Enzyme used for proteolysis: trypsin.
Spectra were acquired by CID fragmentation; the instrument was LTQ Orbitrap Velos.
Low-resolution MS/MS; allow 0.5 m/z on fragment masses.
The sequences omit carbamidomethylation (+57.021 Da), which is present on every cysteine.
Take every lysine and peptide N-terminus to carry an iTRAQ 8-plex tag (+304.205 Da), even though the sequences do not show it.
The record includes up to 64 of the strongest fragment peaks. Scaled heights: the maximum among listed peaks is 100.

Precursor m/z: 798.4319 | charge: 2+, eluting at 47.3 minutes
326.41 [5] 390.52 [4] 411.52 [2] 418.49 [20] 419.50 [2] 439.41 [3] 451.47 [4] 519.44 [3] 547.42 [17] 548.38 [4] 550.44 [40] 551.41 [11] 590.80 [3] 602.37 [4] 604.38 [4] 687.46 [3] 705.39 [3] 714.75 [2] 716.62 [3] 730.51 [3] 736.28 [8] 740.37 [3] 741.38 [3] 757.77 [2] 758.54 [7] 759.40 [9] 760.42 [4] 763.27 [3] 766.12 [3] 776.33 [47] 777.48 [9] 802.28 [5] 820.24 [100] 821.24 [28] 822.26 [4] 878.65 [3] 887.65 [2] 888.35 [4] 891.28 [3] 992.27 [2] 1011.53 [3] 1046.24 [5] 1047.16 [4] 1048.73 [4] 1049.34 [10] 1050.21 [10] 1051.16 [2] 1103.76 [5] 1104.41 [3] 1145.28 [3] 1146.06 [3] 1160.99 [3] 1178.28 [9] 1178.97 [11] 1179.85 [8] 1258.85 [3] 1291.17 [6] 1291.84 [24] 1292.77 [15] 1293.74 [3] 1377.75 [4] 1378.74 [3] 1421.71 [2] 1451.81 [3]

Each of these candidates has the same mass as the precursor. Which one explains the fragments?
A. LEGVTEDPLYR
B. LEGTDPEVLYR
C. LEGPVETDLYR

Candidate B, LEGTDPEVLYR. Matched fragment ions of the b and y series: 12 for A, 16 for B and 10 for C.

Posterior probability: 99%
Peaks accounted for:
550.44  y4
776.33  y6
1049.34  y9
1178.28  y10
418.49  b1
547.42  b2
604.38  b3
705.39  b4
820.24  b5
1258.85  b9
1421.71  b10
758.54  y6-H2O
759.40  y6-NH3
687.46  b4-H2O
802.28  b5-H2O
519.44  a2
419.50  b1 iso1
548.38  b2 iso1
551.41  y4 iso1
760.42  y6-NH3 iso1
777.48  y6 iso1
821.24  b5 iso1